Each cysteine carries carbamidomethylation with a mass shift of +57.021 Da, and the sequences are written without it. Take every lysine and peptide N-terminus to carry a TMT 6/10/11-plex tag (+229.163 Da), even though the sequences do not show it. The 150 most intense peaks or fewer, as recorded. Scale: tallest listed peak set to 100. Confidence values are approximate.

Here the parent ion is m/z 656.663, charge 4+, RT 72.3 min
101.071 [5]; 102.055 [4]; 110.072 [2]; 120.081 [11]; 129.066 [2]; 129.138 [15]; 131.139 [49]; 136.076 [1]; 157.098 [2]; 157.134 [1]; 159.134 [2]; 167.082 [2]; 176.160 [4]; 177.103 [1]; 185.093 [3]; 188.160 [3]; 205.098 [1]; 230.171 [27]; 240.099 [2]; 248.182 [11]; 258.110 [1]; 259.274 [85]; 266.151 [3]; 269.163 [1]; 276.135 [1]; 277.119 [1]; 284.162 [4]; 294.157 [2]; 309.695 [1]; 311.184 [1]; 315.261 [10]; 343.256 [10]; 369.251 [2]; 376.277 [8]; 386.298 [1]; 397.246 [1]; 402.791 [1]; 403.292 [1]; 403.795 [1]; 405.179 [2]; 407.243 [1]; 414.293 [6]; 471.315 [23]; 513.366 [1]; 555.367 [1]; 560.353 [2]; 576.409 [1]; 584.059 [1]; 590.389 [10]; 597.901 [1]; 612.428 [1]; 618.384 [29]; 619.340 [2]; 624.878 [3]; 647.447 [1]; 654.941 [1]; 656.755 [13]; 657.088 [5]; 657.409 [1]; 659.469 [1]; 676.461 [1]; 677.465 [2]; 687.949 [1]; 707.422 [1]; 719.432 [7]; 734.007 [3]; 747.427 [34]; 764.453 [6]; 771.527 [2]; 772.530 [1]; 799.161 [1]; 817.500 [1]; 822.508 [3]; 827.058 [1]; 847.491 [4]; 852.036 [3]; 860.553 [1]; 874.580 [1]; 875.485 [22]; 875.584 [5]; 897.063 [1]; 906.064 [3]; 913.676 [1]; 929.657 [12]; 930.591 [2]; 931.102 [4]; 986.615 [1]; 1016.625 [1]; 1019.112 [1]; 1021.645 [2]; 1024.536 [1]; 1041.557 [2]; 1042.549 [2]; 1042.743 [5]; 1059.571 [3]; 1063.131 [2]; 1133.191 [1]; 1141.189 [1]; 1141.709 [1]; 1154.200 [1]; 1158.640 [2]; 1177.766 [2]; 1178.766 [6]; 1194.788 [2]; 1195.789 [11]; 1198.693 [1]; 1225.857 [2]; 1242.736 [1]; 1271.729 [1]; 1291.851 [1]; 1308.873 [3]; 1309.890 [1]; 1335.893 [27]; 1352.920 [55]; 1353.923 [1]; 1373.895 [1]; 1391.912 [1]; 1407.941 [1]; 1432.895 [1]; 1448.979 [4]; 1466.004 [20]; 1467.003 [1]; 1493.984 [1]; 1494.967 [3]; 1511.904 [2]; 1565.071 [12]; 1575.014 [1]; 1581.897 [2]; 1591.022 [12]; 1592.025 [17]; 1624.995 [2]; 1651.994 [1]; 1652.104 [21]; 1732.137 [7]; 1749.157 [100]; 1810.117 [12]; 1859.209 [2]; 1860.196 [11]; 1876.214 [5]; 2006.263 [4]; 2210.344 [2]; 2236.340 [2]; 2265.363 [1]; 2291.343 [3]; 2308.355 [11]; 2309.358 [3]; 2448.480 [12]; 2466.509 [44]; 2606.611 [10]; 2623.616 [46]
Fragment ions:
376.277: y1
929.657: y4
1042.743: y5
1352.920: y8
1466.004: y9
1565.071: y10
1652.104: y11
1749.157: y12
2006.263: y14
2210.344: y16
1141.189: y17++
343.256: b1
414.293: b2
471.315: b3
618.384: b4
747.427: b5
875.485: b6
1059.571: b8
1158.640: b9
1271.729: b10
1581.897: b13
513.366: y5-NH3++
1335.893: y8-NH3
1448.979: y9-NH3
1732.137: y12-NH3
1859.209: y13-H2O
1860.196: y13-NH3
930.591: y13-NH3++
1041.557: b8-H2O
1042.549: b8-NH3
315.261: a1
386.298: a2
590.389: a4
719.432: a5
847.491: a6
129.066: internal AG
157.098: internal PS-CO
167.082: internal PS-H2O
177.103: internal GF-CO
185.093: internal PS
205.098: internal GF
240.099: internal EQ-H2O
258.110: internal EQ
266.151: internal PSV-H2O
276.135: internal AGF
277.119: internal FE
284.162: internal PSV
311.184: internal PGR
397.246: internal PSVL
405.179: internal FEQ
101.071: imm(Q)
102.055: imm(E)
120.081: imm(F)
230.171: intact tag
129.138: tag reporter
131.139: tag reporter
1353.923: y8 iso1
1467.003: y9 iso1
Suggested sequence: LAGFEQPSVLPGRLPVKK
Estimated confidence: very high
Runners-up: n/a
Molecular formula: C114[13C]12H210N27[15N]3O29; Monoisotopic mass: 2622.6194 Da; Bond coverage: 13 of 17; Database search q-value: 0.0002; Protein's organism: Bacillus subtilis

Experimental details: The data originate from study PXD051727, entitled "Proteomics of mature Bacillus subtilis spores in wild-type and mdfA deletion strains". Organism(s): Bacillus subtilis PY79. Experimental condition: strain: PY79; material: mature spores; extract: high pH reversed-phase peptide fraction; fraction: 8. Digestion was done with trypsin. Data acquired on Orbitrap Fusion.